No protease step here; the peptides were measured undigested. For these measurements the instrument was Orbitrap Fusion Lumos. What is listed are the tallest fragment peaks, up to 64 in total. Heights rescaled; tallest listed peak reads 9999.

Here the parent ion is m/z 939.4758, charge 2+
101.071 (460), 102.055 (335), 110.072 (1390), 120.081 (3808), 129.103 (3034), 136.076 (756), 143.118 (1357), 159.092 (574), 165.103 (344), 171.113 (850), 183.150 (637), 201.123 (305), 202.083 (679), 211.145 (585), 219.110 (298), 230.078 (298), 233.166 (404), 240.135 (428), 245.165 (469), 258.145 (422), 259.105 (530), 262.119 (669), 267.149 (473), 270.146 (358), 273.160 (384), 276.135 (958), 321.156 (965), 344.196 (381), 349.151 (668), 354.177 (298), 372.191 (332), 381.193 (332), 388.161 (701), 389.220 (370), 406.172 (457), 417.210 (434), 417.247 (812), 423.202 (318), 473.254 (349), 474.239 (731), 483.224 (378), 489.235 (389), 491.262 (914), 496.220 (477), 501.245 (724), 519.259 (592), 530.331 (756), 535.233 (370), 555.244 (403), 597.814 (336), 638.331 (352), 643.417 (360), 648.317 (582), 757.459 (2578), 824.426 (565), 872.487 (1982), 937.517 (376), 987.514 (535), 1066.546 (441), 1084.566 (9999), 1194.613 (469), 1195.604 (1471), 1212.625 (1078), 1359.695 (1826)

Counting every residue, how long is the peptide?
Residues: 17.

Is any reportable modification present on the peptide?
No.

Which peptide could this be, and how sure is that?
GLSGGFFQPDDNLLRLE
Est. probability: 99%

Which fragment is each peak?
417.247 y3; 530.331 y4; 643.417 y5; 757.459 y6; 872.487 y7; 987.514 y8; 1084.566 y9; 1212.625 y10; 1359.695 y11; 171.113 b2; 258.145 b3; 372.191 b5; 519.259 b6; 1194.613 y10-18; 1195.604 y10-17; 597.814 y10-18^2; 240.135 b3-18; 354.177 b5-18; 501.245 b6-18; 648.317 b7-18; 143.118 a2; 344.196 a5; 491.262 a6; 201.123 LS internal; 202.083 SGG internal; 230.078 DN internal; 262.119 GGF internal; 276.135 FQ internal; 349.151 SGGF internal; 423.202 FFQ internal; 555.244 PDDNL internal; 101.071 Q immonium; 102.055 E immonium; 120.081 F immonium